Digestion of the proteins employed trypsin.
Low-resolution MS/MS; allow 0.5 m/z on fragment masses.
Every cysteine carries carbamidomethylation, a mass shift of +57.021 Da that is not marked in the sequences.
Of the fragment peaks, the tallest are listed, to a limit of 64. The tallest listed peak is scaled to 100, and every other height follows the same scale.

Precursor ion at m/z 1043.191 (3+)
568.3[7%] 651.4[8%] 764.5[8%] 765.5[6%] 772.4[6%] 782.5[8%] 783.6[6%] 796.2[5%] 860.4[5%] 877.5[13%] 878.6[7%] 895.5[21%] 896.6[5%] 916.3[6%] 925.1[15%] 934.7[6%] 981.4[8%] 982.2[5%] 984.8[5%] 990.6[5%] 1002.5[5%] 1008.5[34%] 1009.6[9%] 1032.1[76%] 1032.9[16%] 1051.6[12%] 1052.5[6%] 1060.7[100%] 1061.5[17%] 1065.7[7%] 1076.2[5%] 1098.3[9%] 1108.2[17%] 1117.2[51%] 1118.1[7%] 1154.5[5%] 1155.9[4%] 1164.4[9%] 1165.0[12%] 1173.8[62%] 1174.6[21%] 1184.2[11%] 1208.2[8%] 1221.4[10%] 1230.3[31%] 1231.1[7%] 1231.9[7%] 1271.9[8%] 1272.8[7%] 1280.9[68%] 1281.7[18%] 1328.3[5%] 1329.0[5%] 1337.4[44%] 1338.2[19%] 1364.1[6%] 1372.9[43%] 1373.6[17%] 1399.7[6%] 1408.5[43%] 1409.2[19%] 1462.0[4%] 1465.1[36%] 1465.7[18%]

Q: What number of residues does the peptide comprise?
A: The peptide is 28 residues long.

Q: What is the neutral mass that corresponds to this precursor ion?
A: 3126.551 Da [(m/z − 1.00728) × 3].

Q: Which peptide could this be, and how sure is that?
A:
  AQLAAITLIIGTLEQMSCFGDENHEPLR (99%)

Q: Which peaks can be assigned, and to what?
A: y_5 = 651.4, y_11 = 1373.6, y_13(2+) = 796.2, y_14(2+) = 860.4, y_15(2+) = 925.1, y_16(2+) = 981.4, y_17(2+) = 1032.1, y_18(2+) = 1060.7, y_19(2+) = 1117.2, y_20(2+) = 1173.8, y_21(2+) = 1230.3, y_22(2+) = 1280.9, y_23(2+) = 1337.4, y_24(2+) = 1372.9, y_25(2+) = 1408.5, y_26(2+) = 1465.1, b_6 = 568.3, b_8 = 782.5, b_9 = 895.5, b_10 = 1008.5, b_11 = 1065.7, b_10-H2O = 990.6, b_9-H2O or y_7-NH3 = 877.5, y_20-NH3(2+) or y_20-H2O(2+) = 1165.0, b_9 13C = 896.6